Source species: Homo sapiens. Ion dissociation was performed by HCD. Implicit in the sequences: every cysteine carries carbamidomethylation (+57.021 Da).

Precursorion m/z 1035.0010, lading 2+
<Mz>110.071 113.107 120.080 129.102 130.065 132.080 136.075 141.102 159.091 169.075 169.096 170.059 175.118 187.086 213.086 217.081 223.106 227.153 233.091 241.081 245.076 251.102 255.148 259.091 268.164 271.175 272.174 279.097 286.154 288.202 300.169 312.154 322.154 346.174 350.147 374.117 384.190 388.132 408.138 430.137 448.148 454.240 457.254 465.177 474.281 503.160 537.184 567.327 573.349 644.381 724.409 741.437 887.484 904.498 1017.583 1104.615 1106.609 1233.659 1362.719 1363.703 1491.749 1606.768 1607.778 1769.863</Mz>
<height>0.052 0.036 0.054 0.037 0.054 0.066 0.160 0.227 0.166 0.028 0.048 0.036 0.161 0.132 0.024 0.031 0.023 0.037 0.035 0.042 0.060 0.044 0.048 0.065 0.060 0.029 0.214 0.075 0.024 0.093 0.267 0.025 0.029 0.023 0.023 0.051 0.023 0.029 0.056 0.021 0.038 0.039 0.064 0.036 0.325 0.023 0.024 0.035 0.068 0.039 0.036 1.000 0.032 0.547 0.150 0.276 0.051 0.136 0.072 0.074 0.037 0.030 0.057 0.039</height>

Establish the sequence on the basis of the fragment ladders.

The neutral mass of the precursor (m/z 1035.0010, 2+) is 2067.987 Da.

The y series is read from the C-terminus and starts from water plus a proton (19.018):
y1 175.118: +156.100 = R
y2 288.202: +113.084 = L/I
y3 474.281: +186.079 = W
y4 573.349: +99.068 = V
y5 644.381: +71.032 = A
y6 741.437: +97.056 = P
y7 904.498: +163.061 = Y
y8 1017.583: +113.085 = L/I
y9 1104.615: +87.032 = S
y10 1233.659: +129.044 = E
y12 1491.749: +258.090 = maybe E + E
y13 1606.768: +115.019 = D
The last y ion falls 462.23 short of MH+, which corresponds to an unresolved gap

Result: (462.23 Da)D(258.090 Da)ESLYPAVWLR, incomplete where a mass is shown. Each L may be isoleucine.

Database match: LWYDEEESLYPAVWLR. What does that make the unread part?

462.23 = LWY (calculated 462.227)
258.090 = EE (calculated 258.085)
The peptide's calculated mass is 2067.994 Da.

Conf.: 98%
Annotated peaks:
- 741.437: y6
- 904.498: y7
- 474.281: y3
- 1104.615: y9
- 300.169: b2
- 141.102: internal-PA-CO
- 272.174: a2
- 159.091: imm(W)
- 175.118: y1
- 136.075: imm(Y)
- 1017.583: y8
- 1233.659: y10
- 288.202: y2
- 279.097: internal-YD
- 573.349: y4
- 259.091: internal-EE
- 457.254: y3-NH3
- 268.164: internal-PAV
- 245.076: internal-DE
- 1607.778: y13 isotope
- 408.138: internal-YDE
- 374.117: internal-DEE
- 169.096: internal-PA
- 251.102: internal-YD-CO
- 241.081: internal-EE-H2O
- 644.381: y5
- 454.240: internal-PAVW
- 1491.749: y12
- 724.409: y6-NH3
- 465.177: internal-WYD
- 567.327: internal-PAVWL
- 217.081: internal-ES
- 1606.768: y13
- 388.132: internal-EEE
- 322.154: internal-WY-CO
- 271.175: y2-NH3
- 286.154: internal-VW
- 537.184: internal-YDEE
- 503.160: internal-DEEE
- 350.147: internal-WY